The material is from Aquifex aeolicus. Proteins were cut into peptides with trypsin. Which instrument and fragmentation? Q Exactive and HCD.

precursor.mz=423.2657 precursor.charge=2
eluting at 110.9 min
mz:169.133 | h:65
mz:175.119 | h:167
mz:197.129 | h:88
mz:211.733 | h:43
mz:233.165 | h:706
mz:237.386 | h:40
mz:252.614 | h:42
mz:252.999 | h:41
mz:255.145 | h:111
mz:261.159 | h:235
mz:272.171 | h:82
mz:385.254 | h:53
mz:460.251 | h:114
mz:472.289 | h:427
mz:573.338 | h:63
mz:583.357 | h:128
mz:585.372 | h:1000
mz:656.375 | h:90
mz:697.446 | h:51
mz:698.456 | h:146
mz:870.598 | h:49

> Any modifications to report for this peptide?
No, nothing to report.

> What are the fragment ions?
y1+ (175.119), y2+ (272.171), y3+ (385.254), y4+ (472.289), y5+ (585.372), y6+ (698.456), b2+ (261.159), y2-NH3+ (255.145), a2+ (233.165)

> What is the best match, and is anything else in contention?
{"FLLSLPR": "99%"}

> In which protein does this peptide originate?
TIGR00282 family metallophosphoesterase (aq_1794, O67663), residues 218 to 224.

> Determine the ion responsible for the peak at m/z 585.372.
That peak, m/z 585.372, is y5+: the last 5 residues (LSLPR), charge 1+.

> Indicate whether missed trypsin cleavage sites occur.
There are none.